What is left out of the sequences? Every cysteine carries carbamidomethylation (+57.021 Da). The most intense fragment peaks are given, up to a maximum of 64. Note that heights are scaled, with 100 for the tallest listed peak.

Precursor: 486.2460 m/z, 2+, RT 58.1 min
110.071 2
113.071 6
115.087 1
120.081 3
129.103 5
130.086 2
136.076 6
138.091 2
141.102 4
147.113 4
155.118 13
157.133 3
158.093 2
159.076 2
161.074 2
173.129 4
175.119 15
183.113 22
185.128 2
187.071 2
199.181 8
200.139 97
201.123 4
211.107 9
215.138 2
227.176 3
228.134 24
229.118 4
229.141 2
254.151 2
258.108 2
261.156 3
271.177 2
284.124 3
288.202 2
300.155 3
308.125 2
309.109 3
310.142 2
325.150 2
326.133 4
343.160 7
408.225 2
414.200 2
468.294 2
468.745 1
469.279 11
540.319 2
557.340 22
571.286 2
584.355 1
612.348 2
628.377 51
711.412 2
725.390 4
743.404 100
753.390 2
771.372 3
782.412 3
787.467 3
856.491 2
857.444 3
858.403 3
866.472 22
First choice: LSAEYFNK
Assignment confidence: fairly confident, 90%
Theoretical neutral mass: 970.4760 Da
Precursor mass error: +1.5 ppm
Cleavages seen: 6 of 7
Peaks accounted for:
- y1, 147.113
- y2, 261.156
- y3, 408.225
- y4, 571.286
- y6, 771.372
- y7, 858.403
- b2, 201.123
- y1-18, 129.103
- y1-17, 130.086
- b2-18, 183.113
- b3-18, 254.151
- a2, 173.129
- Imm-F, 120.081
- Imm-Y, 136.076

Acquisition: Protease used: trypsin. Which fragmentation method? HCD.